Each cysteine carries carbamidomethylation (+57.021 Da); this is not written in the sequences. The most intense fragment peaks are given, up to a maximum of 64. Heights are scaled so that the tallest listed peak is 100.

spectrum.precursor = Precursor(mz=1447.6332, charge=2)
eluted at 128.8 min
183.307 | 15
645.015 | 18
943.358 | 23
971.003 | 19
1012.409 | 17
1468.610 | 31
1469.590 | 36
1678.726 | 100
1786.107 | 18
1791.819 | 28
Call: EMVEEDLDAALPLPDEDEEDLSEYK
Probability: 0.60
Observed mass: 2893.252 Da
Peaks accounted for: 1468.610: y12 | 1678.726: y14 | 1791.819: y15 | 943.358: b8-18

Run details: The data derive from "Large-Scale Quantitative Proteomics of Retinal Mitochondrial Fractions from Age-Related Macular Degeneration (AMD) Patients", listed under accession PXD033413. Taxon: Homo sapiens. The proteins had been digested by trypsin. The instrument used was Orbitrap Fusion Lumos.